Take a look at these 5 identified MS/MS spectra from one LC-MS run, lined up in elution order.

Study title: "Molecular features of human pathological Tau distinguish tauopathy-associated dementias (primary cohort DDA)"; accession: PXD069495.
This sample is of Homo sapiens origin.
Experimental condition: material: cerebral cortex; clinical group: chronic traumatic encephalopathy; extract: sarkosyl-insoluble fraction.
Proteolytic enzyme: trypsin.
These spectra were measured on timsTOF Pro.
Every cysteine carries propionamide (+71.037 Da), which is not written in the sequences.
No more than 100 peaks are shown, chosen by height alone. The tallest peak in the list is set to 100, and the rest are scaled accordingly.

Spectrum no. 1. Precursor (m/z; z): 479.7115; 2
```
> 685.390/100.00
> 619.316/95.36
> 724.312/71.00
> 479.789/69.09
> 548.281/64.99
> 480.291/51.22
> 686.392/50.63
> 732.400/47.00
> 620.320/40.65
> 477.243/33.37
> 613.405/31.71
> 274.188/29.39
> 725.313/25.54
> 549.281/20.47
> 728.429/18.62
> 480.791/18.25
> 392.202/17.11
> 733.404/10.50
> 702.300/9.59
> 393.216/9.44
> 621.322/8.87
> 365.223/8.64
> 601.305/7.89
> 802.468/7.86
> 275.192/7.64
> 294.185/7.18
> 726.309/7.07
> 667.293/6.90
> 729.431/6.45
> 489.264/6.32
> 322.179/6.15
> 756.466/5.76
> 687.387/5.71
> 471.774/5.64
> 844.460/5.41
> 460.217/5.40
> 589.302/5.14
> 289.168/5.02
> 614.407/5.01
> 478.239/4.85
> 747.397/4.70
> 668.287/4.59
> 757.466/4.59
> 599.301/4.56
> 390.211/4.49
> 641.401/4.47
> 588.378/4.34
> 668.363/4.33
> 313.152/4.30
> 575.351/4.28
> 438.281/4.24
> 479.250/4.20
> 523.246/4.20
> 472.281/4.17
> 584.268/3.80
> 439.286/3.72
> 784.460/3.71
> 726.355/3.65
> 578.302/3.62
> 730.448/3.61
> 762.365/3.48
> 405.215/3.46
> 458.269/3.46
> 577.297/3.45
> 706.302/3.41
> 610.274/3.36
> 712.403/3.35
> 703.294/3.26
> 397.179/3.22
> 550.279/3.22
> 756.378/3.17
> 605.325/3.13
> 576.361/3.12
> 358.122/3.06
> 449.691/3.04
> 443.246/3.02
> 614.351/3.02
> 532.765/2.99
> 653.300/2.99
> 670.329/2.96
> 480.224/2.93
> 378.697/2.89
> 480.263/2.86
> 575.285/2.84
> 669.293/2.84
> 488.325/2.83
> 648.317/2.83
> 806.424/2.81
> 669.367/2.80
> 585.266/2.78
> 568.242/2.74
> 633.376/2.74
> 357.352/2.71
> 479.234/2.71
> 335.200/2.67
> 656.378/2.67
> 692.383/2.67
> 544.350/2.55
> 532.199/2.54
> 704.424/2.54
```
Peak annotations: 392.202 y3 +CAK, 523.246 y4 +M, 610.274 y5 +S, 667.293 y6 +G, 724.312 y7 +G, 706.302 y7-H2O, 725.313 y7 13C
Interpretation: AYGGSMCAK
Estimated confidence: good
Explained intensity: 11%; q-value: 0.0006; Protein: Large ribosomal subunit protein eL34 (RPL34, P49207); Residues whose order the peaks leave open: A1-Y2, C7-K9

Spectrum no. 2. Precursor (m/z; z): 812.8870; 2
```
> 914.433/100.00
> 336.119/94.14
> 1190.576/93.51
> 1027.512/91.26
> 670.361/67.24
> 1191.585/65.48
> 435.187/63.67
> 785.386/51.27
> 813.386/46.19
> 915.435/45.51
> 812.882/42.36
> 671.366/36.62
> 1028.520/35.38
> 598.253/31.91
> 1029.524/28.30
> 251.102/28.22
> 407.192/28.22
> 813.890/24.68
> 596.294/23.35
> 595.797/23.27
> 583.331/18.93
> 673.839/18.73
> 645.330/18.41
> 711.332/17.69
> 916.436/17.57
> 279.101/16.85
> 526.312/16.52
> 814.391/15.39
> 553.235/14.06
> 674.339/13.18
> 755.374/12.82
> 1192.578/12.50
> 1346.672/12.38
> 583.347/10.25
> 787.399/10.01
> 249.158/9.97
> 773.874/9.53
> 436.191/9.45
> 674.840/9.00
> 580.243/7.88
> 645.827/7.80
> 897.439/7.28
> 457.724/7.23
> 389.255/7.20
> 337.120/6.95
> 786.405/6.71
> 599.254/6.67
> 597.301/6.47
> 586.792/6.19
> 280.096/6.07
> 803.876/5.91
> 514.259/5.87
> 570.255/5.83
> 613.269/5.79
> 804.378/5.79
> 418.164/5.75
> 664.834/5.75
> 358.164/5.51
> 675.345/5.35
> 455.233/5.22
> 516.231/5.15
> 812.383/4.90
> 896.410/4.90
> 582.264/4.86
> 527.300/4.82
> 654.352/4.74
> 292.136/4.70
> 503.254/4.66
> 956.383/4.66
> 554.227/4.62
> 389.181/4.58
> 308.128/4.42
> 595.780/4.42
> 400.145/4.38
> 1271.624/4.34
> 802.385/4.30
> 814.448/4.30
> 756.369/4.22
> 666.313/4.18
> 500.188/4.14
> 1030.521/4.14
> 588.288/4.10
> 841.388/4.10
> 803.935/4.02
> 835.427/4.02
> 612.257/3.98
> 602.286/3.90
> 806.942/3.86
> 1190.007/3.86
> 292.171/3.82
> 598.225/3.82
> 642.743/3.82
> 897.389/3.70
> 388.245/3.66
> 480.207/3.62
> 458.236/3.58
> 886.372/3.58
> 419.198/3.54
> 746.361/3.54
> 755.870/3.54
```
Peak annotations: 389.255 y3 +TLR, 526.312 y4 +H, 583.331 y5 +G, 670.361 y6 +S, 785.386 y7 +D, 914.433 y8 +E, 457.724 y8^2, 1027.512 y9 +L, 514.259 y9^2, 1190.576 y10 +Y, 595.797 y10^2, 645.330 y11^2 +V, 1346.672 y12 +G, 673.839 y12^2, 755.374 y13^2 +Y, 279.101 b2 +DY, 336.119 b3 +G, 435.187 b4 +V, 598.253 b5 +Y, 711.332 b6 +L, 896.410 y8-H2O, 897.389 y8-NH3, 586.792 y10-H2O^2, 1271.624 y11-H2O, 664.834 y12-H2O^2, 746.361 y13-H2O^2, 580.243 b5-H2O, 251.102 a2, 308.128 a3, 407.192 a4, 570.255 a5, 803.876 parent-H2O^2, 812.882 parent^2, 358.164 internal LED, 337.120 b3 13C, 436.191 b4 13C, 596.294 y10^2 13C, 599.254 b5 13C, 645.827 y11^2 13C, 671.366 y6 13C, 674.339 y12^2 13C, 674.840 y12^2 13C2, 675.345 y12^2 13C3, 755.870 y13^2 13C, 756.369 y13^2 13C2, 804.378 parent-H2O^2 13C, 813.386 parent^2 13C, 813.890 parent^2 13C2, 814.391 parent^2 13C3, 915.435 y8 13C, 916.436 y8 13C2, 1028.520 y9 13C, 1029.524 y9 13C2, 1030.521 y9 13C3, 1191.585 y10 13C, 1192.578 y10 13C2
Interpretation: DYGVYLEDSGHTLR
Estimated confidence: firm
Explained intensity: 85%; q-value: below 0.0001; Protein: Peroxiredoxin-4 (PRDX4, Q13162); Residues whose order the peaks leave open: T12-R14

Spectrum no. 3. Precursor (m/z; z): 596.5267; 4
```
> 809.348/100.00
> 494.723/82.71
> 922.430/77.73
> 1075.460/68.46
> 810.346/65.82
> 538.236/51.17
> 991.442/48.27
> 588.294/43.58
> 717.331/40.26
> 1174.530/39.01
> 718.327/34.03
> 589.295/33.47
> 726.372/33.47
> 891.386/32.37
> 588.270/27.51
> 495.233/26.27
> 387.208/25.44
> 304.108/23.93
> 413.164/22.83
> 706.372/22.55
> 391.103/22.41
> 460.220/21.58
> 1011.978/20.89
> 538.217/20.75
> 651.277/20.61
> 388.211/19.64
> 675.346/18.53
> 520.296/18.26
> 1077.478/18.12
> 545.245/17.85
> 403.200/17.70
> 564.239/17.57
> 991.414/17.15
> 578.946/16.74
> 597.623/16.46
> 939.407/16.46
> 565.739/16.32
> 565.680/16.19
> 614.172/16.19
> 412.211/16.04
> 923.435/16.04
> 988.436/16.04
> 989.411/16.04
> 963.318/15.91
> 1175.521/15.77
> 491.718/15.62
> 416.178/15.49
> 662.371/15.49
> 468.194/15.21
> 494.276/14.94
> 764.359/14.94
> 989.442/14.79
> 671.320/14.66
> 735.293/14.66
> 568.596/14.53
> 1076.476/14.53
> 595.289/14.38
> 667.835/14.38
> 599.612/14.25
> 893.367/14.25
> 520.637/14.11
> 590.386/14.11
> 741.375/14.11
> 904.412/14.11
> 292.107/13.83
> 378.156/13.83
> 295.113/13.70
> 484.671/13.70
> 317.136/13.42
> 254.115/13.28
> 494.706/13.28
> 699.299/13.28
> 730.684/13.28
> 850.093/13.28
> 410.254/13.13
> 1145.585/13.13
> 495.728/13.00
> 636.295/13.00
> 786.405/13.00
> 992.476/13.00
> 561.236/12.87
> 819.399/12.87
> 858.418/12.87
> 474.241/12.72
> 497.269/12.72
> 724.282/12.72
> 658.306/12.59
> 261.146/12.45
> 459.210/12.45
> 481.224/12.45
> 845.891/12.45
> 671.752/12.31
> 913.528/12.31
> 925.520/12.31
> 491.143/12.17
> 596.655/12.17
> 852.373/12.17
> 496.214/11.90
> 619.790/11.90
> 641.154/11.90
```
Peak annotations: 588.294 y4, 717.331 y5 +E, 891.386 y6 +C, 988.436 y7 +P, 494.723 y7^2, 1075.460 y8 +S, 538.236 y8^2, 1174.530 y9 +V, 809.348 b8, 922.430 b9 +L, 1011.978 y16-H2O^2, 904.412 b9-H2O, 387.208 internal CLV, 474.241 internal CLVS, 589.295 y4 13C, 810.346 b8 13C, 923.435 b9 13C, 989.442 y7 13C
Interpretation: SASPHDVDLCLVSPCEFEHR
Estimated confidence: good
Explained intensity: 36%; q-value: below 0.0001; Protein: Microtubule-associated protein 1S (MAP1S, Q66K74); Residues whose order the peaks leave open: S1-D8, C10-L11, F17-R20

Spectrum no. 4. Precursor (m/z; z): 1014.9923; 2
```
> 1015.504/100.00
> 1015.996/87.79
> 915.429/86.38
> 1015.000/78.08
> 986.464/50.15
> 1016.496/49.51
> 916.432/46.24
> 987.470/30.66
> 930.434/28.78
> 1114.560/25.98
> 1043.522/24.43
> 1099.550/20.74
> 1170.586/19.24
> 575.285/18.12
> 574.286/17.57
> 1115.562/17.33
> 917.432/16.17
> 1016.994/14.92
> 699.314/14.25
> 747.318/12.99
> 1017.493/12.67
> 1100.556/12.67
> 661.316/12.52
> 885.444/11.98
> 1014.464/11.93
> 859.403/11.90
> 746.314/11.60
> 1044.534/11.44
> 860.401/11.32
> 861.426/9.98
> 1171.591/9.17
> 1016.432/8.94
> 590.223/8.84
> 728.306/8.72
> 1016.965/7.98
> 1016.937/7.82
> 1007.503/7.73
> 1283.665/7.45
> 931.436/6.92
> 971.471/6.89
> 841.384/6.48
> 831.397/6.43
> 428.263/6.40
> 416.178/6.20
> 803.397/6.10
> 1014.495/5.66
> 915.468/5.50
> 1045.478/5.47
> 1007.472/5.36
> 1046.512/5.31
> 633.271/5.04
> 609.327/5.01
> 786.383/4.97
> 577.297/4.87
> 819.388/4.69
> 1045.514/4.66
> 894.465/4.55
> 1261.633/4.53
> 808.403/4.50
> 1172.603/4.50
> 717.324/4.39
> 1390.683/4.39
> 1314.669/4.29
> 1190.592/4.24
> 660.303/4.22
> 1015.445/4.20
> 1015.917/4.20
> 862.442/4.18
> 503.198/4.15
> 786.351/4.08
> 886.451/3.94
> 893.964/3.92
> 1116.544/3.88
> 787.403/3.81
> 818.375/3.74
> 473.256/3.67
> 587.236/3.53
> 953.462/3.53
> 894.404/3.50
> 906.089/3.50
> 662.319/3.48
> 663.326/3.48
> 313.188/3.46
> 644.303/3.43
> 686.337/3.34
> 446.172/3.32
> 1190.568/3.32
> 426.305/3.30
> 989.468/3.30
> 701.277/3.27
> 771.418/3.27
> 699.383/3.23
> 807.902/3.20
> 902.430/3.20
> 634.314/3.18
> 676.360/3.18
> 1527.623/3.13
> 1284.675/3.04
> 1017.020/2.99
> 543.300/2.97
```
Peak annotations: 660.303 y7, 818.375 y9 +GT, 915.429 y10 +P, 986.464 y11 +A, 1099.550 y12 +L, 1170.586 y13 +A, 1283.665 y14 +L, 416.178 b5, 590.223 b6 +C, 746.314 b8 +GV, 859.403 b9 +L, 930.434 b10 +A, 1043.522 b11 +L, 1114.560 b12 +A, 728.306 b8-H2O, 841.384 b9-H2O, 446.172 internal GDVC, 860.401 b9 13C, 916.432 y10 13C, 917.432 y10 13C2, 931.436 b10 13C, 987.470 y11 13C, 1044.534 b11 13C, 1100.556 y12 13C, 1115.562 b12 13C, 1171.591 y13 13C, 1172.603 y13 13C2, 1284.675 y14 13C
Interpretation: GSGDVCGVLALAPGTNAGDGAR
Estimated confidence: good
Explained intensity: 41%; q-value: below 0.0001; Protein: Probable N-acetyltransferase 14 (NAT14, Q8WUY8); Residues whose order the peaks leave open: G1-V5, G7-V8, G14-T15, N16-R22
Probable second peptide in the scan: AGLAPETTETPAGASETAQATDLSLSPGGESK/3 at m/z 1015.50, with 313.188 b4, 574.286 y6, 661.316 y7, 861.426 y9, 971.471 b10, 1190.592 y12, 1261.633 y13

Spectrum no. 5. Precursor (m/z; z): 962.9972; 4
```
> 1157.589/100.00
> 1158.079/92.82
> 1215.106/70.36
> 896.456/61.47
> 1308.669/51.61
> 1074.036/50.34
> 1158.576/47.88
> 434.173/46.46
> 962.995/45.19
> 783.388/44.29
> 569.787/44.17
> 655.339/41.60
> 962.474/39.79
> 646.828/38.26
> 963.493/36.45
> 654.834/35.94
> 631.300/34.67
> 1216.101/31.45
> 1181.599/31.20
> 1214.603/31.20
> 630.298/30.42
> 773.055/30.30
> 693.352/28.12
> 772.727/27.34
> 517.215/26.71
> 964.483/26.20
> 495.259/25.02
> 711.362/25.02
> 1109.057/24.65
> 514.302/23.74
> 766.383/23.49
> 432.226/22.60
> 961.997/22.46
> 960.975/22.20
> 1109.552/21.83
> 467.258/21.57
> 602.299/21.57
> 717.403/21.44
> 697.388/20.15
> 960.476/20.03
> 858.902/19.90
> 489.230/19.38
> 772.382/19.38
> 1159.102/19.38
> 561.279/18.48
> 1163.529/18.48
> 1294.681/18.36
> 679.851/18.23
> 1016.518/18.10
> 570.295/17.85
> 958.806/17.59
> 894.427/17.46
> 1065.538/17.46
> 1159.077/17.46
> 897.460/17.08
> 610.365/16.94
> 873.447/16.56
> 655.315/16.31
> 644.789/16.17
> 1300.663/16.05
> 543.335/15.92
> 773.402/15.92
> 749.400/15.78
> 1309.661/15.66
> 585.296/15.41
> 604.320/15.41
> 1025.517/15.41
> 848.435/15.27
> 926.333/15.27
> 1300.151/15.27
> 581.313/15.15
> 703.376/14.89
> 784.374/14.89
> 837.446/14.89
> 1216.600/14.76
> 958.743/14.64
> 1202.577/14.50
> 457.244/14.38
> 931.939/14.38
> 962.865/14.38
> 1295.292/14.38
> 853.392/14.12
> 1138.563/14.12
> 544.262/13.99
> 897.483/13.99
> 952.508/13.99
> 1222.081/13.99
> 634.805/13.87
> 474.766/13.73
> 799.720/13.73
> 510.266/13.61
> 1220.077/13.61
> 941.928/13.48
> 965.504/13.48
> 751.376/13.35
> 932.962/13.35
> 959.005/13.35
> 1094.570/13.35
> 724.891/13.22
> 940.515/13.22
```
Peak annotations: 1181.599 y9, 1016.518 y17^2, 1109.057 y19^2 +AN, 1157.589 y20^2 +P, 1214.603 y21^2 +N, 1065.538 y28^3, 655.315 b5, 783.388 b6 +Q, 896.456 b7 +L, 1138.563 b9 +QN, 569.787 b9^2, 1308.669 b11 +LG, 654.834 b11^2, 561.279 b9-NH3^2, 958.743 parent-NH3^4, 962.995 parent^4, 432.226 internal NIGF, 655.339 b11^2 13C, 897.460 b7 13C, 1109.552 y19^2 13C, 1215.106 y21^2 13C
Interpretation: FQEHLQLQNLGINPANIGFSTLTMESDKFICIR
Estimated confidence: good
Explained intensity: 31%; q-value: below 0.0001; Protein: Clathrin heavy chain 1 (CLTC, Q00610); Residues whose order the peaks leave open: F1-L5, Q8-N9, L10-G11, A15-N16, I17-M24, E25-R33